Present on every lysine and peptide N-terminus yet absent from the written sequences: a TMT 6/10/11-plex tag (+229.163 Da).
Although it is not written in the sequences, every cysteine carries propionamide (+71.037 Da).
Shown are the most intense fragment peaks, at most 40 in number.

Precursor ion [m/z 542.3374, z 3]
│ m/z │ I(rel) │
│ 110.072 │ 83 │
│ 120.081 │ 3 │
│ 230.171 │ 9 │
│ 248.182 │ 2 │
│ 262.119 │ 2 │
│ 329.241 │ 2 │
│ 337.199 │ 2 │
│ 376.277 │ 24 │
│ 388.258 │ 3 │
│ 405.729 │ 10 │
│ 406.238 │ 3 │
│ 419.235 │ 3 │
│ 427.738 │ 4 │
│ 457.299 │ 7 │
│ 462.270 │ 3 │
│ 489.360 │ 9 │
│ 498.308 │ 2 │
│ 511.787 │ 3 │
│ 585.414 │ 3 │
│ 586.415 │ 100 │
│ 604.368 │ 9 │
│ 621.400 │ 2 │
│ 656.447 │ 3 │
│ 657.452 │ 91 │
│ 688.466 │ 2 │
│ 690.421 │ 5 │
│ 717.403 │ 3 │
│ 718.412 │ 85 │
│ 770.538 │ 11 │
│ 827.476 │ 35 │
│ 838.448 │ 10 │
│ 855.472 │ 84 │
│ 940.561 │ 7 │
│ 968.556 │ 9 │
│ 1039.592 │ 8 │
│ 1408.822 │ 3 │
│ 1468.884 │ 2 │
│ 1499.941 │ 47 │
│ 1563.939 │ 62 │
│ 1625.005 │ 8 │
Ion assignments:
110.07 H immonium
120.08 F immonium
230.17 intact tag
262.12 internal FN
329.24 b1+
376.28 y1+
419.24 b5-H2O++
457.30 b2+
489.36 y2+
511.79 b7-NH3++
586.42 y3+
604.37 b3+
657.45 y4+
690.42 a4+
718.41 b4+
770.54 y5+
827.48 a5+
838.45 b5-NH3+
855.47 b5+
940.56 a6+
968.56 b6+
1039.59 b7+
1625.01 prec+
Ranked matches:
1) VQFNHIAPLK	0.99
Calculated mass: 1623.9866 Da; Precursor error: +2.3 ppm; Explained intensity: 80%; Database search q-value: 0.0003; From protein: Contactin-associated protein-like 2 (Cntnap2, Q9CPW0); Species: Mus musculus; Neutral mass: 1623.990 Da; Residues whose order the peaks leave open: none

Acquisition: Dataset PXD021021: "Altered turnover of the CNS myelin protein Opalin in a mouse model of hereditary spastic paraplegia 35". Origin (species): Mus musculus. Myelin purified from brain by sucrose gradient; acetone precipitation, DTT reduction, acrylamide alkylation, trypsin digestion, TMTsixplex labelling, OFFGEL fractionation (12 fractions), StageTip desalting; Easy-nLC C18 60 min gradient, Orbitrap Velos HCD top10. Sample conditions: material: brain myelin; mixed conditions: wild type and FA2H knockout at 6, 13 and 17 months. The sample was digested using trypsin. Instrument | LTQ Orbitrap Velos. Processing: isotope clusters collapsed and converted to charge 1; other peaks left as measured.